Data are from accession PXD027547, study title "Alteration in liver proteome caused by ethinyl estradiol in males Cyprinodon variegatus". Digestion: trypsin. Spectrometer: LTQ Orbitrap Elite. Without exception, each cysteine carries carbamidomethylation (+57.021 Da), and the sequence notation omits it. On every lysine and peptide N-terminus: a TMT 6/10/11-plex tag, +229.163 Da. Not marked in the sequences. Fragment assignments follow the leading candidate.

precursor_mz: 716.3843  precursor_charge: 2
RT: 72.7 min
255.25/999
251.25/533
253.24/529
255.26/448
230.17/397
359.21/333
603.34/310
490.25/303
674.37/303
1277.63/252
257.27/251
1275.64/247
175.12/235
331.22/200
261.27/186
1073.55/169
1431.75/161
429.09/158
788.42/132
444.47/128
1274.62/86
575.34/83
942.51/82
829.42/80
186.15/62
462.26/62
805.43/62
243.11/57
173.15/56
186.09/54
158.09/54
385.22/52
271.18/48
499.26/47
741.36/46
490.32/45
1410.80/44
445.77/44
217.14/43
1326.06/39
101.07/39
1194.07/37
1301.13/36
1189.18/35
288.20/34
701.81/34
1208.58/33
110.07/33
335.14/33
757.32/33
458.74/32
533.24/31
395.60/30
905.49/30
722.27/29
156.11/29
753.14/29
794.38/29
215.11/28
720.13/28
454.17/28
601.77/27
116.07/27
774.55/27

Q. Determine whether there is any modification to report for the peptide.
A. The answer is no.

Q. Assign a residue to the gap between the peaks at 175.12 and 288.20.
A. Peak-to-peak difference 113.08; matches leucine or isoleucine (L/I), residue mass 113.08.

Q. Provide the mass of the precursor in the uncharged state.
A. From (m/z − 1.00728) × 2 we get 1430.754 Da.

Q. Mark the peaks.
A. 101.07 = immonium Q, 158.09 = y1-NH3, 175.12 = y1, 230.17 = tag ion, 271.18 = y2-NH3, 288.20 = y2, 331.22 = a1, 359.21 = b1, 385.22 = y3-NH3, 462.26 = a2, 490.25 = b2, 499.26 = y4-NH3, 575.34 = a3, 603.34 = b3, 674.37 = b4, 741.36 = y6-NH3, 788.42 = b5, 829.42 = y7, 942.51 = y8, 1073.55 = y9, 1431.75 = p

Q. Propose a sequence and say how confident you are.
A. EMIANQNNLR, probability 0.99

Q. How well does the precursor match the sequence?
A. theoretical_mz=716.3824; error=+2.6 ppm.

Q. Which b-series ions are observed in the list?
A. b1, b2, b3, b4 and b5.